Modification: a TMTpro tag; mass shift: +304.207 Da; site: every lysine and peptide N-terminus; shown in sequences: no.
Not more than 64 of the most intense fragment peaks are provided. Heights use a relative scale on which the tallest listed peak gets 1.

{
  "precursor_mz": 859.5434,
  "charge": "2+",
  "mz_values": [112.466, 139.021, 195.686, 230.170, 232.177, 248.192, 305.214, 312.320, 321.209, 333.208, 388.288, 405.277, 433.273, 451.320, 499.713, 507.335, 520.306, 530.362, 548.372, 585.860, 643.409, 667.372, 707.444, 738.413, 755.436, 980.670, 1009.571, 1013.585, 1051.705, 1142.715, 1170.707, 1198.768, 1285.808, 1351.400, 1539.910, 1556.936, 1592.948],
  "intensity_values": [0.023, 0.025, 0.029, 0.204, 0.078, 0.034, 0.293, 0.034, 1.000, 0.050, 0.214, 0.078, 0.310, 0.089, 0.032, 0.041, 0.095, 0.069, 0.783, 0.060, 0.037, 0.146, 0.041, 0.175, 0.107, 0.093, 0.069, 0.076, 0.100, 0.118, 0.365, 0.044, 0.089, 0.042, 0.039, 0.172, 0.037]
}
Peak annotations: 548.372: y2, 1170.707: b5, 433.273: b1, 305.214: intact tag, 738.413: b4, 667.372: b3, 1142.715: a5, 1051.705: y4, 520.306: b2, 980.670: y3, 1285.808: y6, 451.320: y1, 405.277: a1, 530.362: y2-18, 585.860: b5^2, 1198.768: y5, 643.409: y6^2
Proposed peptides:
* QSFAKPK, 0.99
Molecular formula: C61[13C]21H135N13[15N]6O19 | Calculated mass: 1717.0708 Da | Precursor error: +0.8 ppm | Explained intensity: 56% | Bond coverage: 6 of 6 | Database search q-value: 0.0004 | From protein: Twinfilin-1 (Twf1, Q91YR1) | Residues: 321-327 | Precursor neutral mass: 1717.072 Da

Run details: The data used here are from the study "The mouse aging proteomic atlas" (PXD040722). Origin (species): Mus musculus. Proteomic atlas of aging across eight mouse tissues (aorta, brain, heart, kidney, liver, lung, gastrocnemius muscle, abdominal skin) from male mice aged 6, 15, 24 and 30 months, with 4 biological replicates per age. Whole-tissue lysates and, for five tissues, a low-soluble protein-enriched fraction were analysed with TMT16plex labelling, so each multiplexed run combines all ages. Enzyme: trypsin. The mass spectrometer was Orbitrap Fusion Lumos.